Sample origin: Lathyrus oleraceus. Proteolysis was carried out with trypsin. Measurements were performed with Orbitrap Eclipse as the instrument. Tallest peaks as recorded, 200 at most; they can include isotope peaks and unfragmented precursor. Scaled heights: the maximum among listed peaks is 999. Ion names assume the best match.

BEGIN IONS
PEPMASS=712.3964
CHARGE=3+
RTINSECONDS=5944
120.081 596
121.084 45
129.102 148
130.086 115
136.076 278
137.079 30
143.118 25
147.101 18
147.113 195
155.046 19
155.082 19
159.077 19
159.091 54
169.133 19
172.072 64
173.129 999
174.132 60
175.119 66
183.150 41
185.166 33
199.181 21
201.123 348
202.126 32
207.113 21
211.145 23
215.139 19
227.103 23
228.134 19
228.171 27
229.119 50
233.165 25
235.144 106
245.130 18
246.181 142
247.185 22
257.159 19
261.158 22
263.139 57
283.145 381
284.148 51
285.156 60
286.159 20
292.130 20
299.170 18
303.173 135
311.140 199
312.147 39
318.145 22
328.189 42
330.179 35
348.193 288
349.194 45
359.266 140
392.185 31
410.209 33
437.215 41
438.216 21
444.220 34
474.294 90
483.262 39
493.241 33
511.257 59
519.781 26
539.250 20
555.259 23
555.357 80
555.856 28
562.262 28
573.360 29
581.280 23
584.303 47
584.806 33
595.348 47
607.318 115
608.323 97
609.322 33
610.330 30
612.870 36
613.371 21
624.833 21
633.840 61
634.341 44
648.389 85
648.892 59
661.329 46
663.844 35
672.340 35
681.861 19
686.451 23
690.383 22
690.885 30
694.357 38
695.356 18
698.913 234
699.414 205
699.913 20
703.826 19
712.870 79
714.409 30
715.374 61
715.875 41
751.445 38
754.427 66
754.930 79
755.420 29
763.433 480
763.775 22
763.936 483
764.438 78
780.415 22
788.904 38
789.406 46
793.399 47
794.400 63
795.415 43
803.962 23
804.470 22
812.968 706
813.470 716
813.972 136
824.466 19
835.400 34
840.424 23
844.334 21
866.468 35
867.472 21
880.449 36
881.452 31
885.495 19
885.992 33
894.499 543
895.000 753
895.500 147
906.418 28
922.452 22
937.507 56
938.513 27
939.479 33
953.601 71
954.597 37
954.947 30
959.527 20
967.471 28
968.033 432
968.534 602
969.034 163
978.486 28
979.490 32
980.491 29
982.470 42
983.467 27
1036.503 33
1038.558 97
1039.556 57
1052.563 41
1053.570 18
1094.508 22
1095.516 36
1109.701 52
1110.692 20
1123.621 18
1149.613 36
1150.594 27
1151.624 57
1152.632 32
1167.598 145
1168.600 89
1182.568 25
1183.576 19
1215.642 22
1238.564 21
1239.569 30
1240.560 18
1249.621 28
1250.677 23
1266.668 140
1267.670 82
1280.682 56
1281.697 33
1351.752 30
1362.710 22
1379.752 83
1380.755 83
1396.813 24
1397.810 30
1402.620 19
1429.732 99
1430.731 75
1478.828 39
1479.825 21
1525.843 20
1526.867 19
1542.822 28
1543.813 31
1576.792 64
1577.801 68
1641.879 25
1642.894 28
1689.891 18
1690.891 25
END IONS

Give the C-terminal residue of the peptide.
K, that is, lysine.

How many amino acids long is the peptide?
19 residues long.

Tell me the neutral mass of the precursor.
That works out to 2134.167 Da: (m/z − 1.00728) × 3.

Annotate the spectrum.
y1 +K (147.113); y2 +V (246.181); y3 +L (359.266); y4 +D (474.294); y5 +V (573.360); y6 +L (686.451); y9 +PGL (953.601); y10 +R (1109.701); y10(2+) (555.357); y11(2+) +D (612.870); y12(2+) +A (648.389); y13 +T (1396.813); y13(2+) (698.913); y14(2+) +E (763.433); y15(2+) +V (812.968); y16(2+) +Y (894.499); y17(2+) +F (968.033); b2 +SL (201.123); b3 +F (348.193); b4 +Y (511.257); y1-H2O (129.102); y1-NH3 (130.086); y2-H2O (228.171); y14-H2O(2+) (754.427); y15-H2O(2+) (803.962); y16-H2O(2+) (885.495); y16-NH3(2+) (885.992); y17-NH3(2+) (959.527); b3-H2O (330.179); b4-H2O (493.241); b16-NH3(2+) (880.449); a2 (173.129); a4 (483.262); PG internal (155.082); VE internal (229.119); LF-CO internal (233.165); YV-CO internal (235.144); LF internal (261.158); YV internal (263.139); FY-CO internal (283.145); FY internal (311.140); LVD internal (328.189); YVE internal (392.185); FYV internal (410.209); TADR internal (444.220); FYVE internal (539.250); PGLLVD internal (595.348); imm(F) (120.081); imm(Y) (136.076); imm(F)+i (121.084); imm(Y)+i (137.079); a2+i (174.132); b2+i (202.126); y2+i (247.185); FY-CO internal+i (284.148); b3+i (349.194); y10(2+)+i (555.856); y11(2+)+i (613.371); y12(2+)+i (648.892); y13(2+)+i (699.414); y13(2+)+2i (699.913); y14-H2O(2+)+i (754.930); y14(2+)+i (763.936); y14(2+)+2i (764.438); y15-H2O(2+)+i (804.470); y15(2+)+i (813.470); y15(2+)+2i (813.972); y16(2+)+i (895.000); y16(2+)+2i (895.500); y9+i (954.597); y17(2+)+i (968.534); y17(2+)+2i (969.034); y13+i (1397.810)

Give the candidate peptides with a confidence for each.
SLFYVETADRPGLLVDLVK, confident

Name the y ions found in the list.
y1, y2, y3, y4, y5, y6, y9, y10, y11, y12, y13, y14, y15, y16 and y17.

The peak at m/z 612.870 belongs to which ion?
You are looking at y11(2+) at m/z 612.870, which corresponds to the last 11 residues (DRPGLLVDLVK), charge 2+.

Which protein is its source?
ACT domain-containing protein ACR (KIW84_058391, A0A9D5APB7, Pisum sativum), residues 210 to 228.

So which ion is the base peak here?
The annotation at m/z 173.129 is a2, which stands for the first 2 residues (SL), charge 1+, minus CO.